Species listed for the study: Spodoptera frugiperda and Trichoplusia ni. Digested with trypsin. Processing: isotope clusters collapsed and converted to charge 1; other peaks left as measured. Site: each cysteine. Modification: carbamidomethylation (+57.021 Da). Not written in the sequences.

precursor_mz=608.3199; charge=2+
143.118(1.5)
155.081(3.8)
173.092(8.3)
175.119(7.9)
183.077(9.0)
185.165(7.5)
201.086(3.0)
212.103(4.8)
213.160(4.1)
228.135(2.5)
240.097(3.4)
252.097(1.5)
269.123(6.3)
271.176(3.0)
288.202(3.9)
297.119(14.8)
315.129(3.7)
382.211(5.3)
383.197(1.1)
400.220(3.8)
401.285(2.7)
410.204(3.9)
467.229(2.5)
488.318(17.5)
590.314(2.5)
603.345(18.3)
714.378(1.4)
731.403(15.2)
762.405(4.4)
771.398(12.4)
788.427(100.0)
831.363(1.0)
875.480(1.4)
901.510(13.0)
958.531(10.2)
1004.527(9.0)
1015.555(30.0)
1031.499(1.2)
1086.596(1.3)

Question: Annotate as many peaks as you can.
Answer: 173.092 (a2), 175.119 (y1), 183.077 (b2-H2O), 201.086 (b2), 228.135 (int(GGL)), 240.097 (b3-H2O), 271.176 (y2-NH3), 288.202 (y2), 297.119 (b4-H2O), 315.129 (b4), 401.285 (y3), 410.204 (b5-H2O), 467.229 (b6-H2O), 488.318 (y4), 603.345 (y5), 714.378 (y6-NH3), 731.403 (y6), 771.398 (y7-NH3), 788.427 (y7), 901.510 (y8), 958.531 (y9), 1015.555 (y10), 1086.596 (y11)

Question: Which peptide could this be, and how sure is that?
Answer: EAGGLGQDSLLR
Certainty: 0.99

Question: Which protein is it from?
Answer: Rab GTPase-activating protein 1-like isoform X1 (LOC118262448, A0A9R0EFJ2, Spodoptera frugiperda), residues 671 to 682 (other genes whose proteins hold it: 2).

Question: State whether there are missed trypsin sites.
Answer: None were missed.

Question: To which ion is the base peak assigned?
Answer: m/z 788.427 = y7; the last 7 residues (GQDSLLR), charge 1+.

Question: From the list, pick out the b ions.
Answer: b2 and b4.